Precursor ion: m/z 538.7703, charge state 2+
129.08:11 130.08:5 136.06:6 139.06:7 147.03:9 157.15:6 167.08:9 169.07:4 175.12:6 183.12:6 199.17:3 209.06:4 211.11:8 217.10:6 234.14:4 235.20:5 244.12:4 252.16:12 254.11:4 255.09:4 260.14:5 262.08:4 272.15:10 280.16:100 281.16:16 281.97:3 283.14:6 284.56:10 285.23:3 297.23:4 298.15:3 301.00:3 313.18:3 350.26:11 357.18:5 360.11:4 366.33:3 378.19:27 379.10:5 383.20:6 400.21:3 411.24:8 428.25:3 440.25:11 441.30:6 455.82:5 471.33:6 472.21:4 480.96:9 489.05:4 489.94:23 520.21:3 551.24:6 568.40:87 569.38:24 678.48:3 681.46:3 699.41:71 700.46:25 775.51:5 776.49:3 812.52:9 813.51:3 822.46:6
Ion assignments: y1+ = 175.12, y2+ = 272.15, y3+ = 400.21, y4+ = 471.33, y5+ = 568.40, y6+ = 699.41, y7+ = 812.52, b3+ = 378.19, y1-H2O+ = 157.15, y6-H2O+ = 681.46, b2-H3PO4+ = 167.08, b3-H3PO4+ = 280.16, b3-H2O+ = 360.11, b4-H3PO4+ = 411.24, a3+ or y6++ = 350.26, parent-H3PO4++ = 489.94, b3+ isotope = 379.10, y5+ isotope = 569.38, y6+ isotope = 700.46, y7+ isotope = 813.51
Sequence: S[Phospho]PLMPAKPR
How sure: 99%
Elemental formula: C44H78N13O14PS
Theoretical neutral mass: 1075.5250 Da
Bond coverage: 7 of 8
Protein: Myelin-associated oligodendrocyte basic protein (Mobp, Q9D2P8)
Taxon: Mus musculus
Precursor neutral mass: 1075.526 Da
Residues whose order the peaks leave open: S1-P2

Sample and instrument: The material is from Mus musculus. The mass spectrometer used for acquisition was Orbitrap Fusion Lumos. Fragment m/z values are accurate only to about 0.5.